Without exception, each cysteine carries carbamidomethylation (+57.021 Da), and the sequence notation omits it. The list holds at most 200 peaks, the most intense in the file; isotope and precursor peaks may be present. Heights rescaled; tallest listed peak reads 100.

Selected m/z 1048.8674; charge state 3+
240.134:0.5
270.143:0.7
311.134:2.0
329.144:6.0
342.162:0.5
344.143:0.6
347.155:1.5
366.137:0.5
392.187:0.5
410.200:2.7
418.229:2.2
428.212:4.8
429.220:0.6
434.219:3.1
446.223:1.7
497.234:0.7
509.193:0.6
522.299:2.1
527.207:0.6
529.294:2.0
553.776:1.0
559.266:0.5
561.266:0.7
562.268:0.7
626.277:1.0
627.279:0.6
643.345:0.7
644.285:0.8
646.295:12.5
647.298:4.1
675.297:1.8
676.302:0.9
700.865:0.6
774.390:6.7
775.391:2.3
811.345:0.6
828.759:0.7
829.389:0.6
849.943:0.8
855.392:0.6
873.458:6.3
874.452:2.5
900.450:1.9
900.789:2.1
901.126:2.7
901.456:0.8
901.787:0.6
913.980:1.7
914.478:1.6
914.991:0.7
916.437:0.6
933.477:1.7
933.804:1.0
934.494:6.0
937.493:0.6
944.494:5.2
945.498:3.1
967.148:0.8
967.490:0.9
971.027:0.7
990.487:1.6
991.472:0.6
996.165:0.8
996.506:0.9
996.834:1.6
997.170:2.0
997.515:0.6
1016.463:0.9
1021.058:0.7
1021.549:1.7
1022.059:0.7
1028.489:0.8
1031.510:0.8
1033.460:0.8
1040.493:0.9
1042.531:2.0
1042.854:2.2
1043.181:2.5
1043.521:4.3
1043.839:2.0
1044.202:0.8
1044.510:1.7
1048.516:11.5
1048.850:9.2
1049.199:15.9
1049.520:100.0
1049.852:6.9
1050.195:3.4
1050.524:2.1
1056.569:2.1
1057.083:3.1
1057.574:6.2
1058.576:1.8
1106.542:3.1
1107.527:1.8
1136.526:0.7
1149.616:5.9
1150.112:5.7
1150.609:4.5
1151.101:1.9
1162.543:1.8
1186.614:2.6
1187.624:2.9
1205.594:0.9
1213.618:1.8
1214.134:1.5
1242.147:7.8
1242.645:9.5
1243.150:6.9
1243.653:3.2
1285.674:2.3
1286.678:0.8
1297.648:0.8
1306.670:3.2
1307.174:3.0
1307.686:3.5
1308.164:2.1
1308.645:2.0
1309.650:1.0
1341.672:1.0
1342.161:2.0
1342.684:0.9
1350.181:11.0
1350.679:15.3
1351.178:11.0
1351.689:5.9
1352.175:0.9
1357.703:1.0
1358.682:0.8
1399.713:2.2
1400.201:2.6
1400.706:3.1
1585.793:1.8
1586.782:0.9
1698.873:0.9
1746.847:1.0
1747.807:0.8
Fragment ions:
434.219: y3 +CVR
646.295: y5 +PD
774.390: y6 +K
873.458: y7 +V
944.494: y8 +A
1057.574: y9 +L
529.294: y9^2
1186.614: y10 +E
1285.674: y11 +V
643.345: y11^2
700.865: y12^2 +D
1585.793: y14 +NA
1698.873: y15 +L
849.943: y15^2
913.980: y16^2 +K
1021.058: y18^2 +TL
1056.569: y19^2 +A
1149.616: y21^2 +GE
1213.618: y22^2 +Q
1242.147: y23^2 +G
1306.670: y24^2 +E
1350.181: y25^2 +S
1399.713: y26^2 +V
347.155: b4
446.223: b5 +V
1044.510: b21^2
1297.648: y24-H2O^2
1341.672: y25-NH3^2
329.144: b4-H2O
428.212: b5-H2O
644.285: b7-H2O
418.229: a5
344.143: int(DVE)
429.220: b5-H2O 13C
647.298: y5 13C
775.391: y6 13C
914.478: y16^2 13C
945.498: y8 13C
1058.576: y9 13C
1150.112: y21^2 13C
1150.609: y21^2 13C2
1151.101: y21^2 13C3
1187.624: y10 13C
1242.645: y23^2 13C
1243.150: y23^2 13C2
1243.653: y23^2 13C3
1286.678: y11 13C
1307.174: y24^2 13C
1307.686: y24^2 13C2
1350.679: y25^2 13C
1351.178: y25^2 13C2
1351.689: y25^2 13C3
1586.782: y14 13C
Likeliest peptide: SASTVSEGQGEATLKLNADVELAVKPDCVR
Confidence in the match: 99%
Calculated monoisotopic mass: 3143.5769 Da; Matched intensity: 44%; Bond coverage: 20 of 29; Protein: Apolipophorins (100120378, A0A7M7G5E8); Taxon: Nasonia vitripennis; Order taken from the database: S1-T4, G10-E11, T13-L14, N17-A18, P26-D27, C28-R30

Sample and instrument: The sample material stems from Nasonia vitripennis. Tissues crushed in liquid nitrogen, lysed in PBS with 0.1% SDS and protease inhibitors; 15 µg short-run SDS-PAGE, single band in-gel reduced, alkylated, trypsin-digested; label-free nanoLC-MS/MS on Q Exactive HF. Proteins were digested with trypsin. Recorded on Q Exactive HF.